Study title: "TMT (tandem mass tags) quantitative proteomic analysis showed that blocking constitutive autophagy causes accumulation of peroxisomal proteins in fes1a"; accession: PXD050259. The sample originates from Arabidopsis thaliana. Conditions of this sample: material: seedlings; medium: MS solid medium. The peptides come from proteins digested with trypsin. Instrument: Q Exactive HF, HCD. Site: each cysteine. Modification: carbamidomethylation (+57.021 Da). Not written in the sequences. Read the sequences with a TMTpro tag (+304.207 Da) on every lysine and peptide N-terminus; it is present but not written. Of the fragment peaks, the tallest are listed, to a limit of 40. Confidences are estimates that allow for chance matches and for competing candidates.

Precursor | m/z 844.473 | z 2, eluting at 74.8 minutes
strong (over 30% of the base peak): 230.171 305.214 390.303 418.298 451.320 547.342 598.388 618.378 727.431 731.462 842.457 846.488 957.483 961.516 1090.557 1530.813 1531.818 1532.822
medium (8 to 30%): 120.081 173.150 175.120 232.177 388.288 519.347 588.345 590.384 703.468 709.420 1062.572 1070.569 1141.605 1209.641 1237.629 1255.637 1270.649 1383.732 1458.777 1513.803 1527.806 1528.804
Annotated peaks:
- y1 +K, 451.320
- y2 +F, 598.388
- y3 +E, 727.431
- y4 +D, 842.457
- y5 +D, 957.483
- y6 +I, 1070.569
- y7 +A, 1141.605
- y8 +E, 1270.649
- b1 +L, 418.298
- b2 +E, 547.342
- b3 +A, 618.378
- b4 +I, 731.462
- b5 +D, 846.488
- b6 +D, 961.516
- b7 +E, 1090.557
- b8 +F, 1237.629
- y3-H2O, 709.420
- a1, 390.303
- a2, 519.347
- a3, 590.384
- a4, 703.468
- imm. F, 120.081
- intact tag, 305.214
Assignment: LEAIDDEFK [firm, 99%]
Mods: only the fixed ones | Theoretical neutral mass: 1686.9325 Da | Explained intensity: 70% | Cleavages seen: 8 of 8 | Order not shown by the fragments: none